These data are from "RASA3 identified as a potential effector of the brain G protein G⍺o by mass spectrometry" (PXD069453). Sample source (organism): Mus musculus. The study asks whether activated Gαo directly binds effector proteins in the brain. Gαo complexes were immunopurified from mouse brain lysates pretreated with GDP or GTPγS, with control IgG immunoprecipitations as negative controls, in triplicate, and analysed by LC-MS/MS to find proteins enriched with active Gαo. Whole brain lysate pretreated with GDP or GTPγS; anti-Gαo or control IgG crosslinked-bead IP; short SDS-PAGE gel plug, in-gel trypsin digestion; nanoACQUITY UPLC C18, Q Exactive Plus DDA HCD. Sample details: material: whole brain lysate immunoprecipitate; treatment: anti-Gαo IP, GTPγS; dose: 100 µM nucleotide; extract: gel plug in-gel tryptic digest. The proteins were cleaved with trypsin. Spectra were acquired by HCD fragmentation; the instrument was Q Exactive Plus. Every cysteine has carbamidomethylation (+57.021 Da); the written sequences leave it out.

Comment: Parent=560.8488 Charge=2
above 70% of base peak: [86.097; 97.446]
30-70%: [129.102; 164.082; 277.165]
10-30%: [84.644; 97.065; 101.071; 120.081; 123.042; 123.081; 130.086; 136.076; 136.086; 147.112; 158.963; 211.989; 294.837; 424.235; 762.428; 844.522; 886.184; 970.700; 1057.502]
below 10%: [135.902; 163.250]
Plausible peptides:
  [Delta:H(2)C(2)]-HLFPIQVIK: 0.85
  other: 0.15
Modifications: an acetaldehyde adduct on the N-terminus; Monoisotopic mass: 1119.6805 Da; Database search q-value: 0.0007; Protein match: WD repeat-containing protein 7 (Wdr7, Q920I9); Protein positions: 559-567; Taxon: Mus musculus; Neutral mass: 1119.683 Da; Residues whose order the peaks leave open: P4-Q6, V7-I8
Interpreted peaks:
147.112  y1+ +K
844.522  y7+
164.082  b1+ +[Delta:H(2)C(2)]-H
277.165  b2+ +L
424.235  b3+ +F
762.428  b6+ +PIQ
129.102  y1-H2O+
130.086  y1-NH3+
136.086  a1+
86.097  immonium L/I
101.071  immonium Q
120.081  immonium F